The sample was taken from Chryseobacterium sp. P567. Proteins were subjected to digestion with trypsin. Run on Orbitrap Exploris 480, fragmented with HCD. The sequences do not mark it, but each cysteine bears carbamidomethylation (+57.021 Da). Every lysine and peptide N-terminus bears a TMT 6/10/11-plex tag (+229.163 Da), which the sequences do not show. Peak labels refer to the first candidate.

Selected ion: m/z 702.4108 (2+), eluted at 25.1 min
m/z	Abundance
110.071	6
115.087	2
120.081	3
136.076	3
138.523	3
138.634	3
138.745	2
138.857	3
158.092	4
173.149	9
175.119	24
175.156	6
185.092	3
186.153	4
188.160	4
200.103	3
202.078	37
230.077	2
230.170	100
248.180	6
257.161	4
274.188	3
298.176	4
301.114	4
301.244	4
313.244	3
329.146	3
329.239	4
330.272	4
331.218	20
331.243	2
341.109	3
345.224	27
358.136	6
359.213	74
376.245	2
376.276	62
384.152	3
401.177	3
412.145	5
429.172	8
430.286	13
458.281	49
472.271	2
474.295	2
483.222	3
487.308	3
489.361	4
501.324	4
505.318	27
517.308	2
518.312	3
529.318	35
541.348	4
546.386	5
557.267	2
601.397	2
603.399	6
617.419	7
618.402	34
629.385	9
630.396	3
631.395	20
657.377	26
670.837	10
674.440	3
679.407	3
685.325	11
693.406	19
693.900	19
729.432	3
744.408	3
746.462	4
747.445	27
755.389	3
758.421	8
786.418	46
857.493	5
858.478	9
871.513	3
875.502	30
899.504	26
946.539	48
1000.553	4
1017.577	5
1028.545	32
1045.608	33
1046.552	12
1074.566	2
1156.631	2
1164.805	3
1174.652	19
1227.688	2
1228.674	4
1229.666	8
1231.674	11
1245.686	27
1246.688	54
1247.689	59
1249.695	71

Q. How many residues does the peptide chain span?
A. Its length is 8 residues.

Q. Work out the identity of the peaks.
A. [(230.170, "intact tag"), (359.213, "b1+"), (376.276, "y1+"), (458.281, "b2+"), (946.539, "y6+"), (786.418, "b5+"), (529.318, "b3+"), (618.402, "y3+"), (1045.608, "y7+"), (1028.545, "b7+"), (875.502, "y5+"), (505.318, "y2+"), (747.445, "y4+"), (657.377, "b4+"), (899.504, "b6+"), (331.218, "a1+"), (693.900, "p-NH3++"), (693.406, "p-H2O++"), (430.286, "a2+"), (629.385, "a4+"), (858.478, "y5-NH3+"), (758.421, "a5+"), (857.493, "y5-H2O+"), (501.324, "a3+"), (1000.553, "a7+"), (487.308, "y2-H2O+"), (871.513, "a6+"), (200.103, "internal-AQ"), (329.146, "internal-AQE"), (729.432, "y4-H2O+")]

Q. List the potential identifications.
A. EVAQELEK (99%)

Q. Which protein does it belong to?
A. Type VI secretion system contractile sheath small subunit (EU348_16565, A0A411DQP1, Chryseobacterium indologenes), residues 179 to 186 (other genes whose proteins hold it: 5).